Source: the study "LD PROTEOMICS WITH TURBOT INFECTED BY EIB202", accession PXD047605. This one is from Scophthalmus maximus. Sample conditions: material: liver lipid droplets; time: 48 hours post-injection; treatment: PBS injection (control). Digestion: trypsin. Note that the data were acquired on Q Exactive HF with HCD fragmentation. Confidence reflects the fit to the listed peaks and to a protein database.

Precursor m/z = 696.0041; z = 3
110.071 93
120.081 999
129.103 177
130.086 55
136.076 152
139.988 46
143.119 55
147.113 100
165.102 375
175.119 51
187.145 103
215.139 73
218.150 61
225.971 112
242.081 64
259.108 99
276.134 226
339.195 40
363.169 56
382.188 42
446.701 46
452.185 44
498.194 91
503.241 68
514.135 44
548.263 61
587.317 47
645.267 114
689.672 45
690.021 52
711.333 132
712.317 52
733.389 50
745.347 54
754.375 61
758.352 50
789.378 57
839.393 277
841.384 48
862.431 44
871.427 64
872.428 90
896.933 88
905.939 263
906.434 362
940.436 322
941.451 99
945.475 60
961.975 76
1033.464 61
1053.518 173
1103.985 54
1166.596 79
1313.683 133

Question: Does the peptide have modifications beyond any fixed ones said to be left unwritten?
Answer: No, there is none to report.

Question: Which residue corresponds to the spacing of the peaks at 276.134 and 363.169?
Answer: Observed 87.035, residue mass 87.032, matched to serine (S).

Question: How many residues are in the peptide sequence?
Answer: A total of 19 residues.

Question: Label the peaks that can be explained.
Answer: 147.11 (y1 +K); 218.15 (y2 +A); 548.26 (y5 +DNT); 711.33 (y6 +Y); 839.39 (y8 +GA); 940.44 (y9 +T); 1053.52 (y10 +L); 1166.60 (y11 +L); 1313.68 (y12 +F); 754.38 (y14^2 +GH); 862.43 (y16^2 +TD); 905.94 (y17^2 +S); 276.13 (b2 +FQ); 363.17 (b3 +S); 1033.46 (b9); 129.10 (y1-18); 130.09 (y1-17); 896.93 (y17-18^2); 259.11 (b2-17); 452.19 (b8-17^2); 187.15 (LT-28 internal); 215.14 (LT internal); 110.07 (imm. H); 120.08 (imm. F); 136.08 (imm. Y); 906.43 (y17^2 M+1)

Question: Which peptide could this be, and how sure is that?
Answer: FQSTDGHFLLTGAYDNTAK
Match confidence: 99%
Other contenders: none found

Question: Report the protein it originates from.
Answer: U4/U6 small nuclear ribonucleoprotein Prp4 (prpf4, A0A2U9CGC8), residues 445 to 463.

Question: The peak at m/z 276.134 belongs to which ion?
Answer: The ion b2 accounts for m/z 276.134: the first 2 residues (FQ), charge 1+.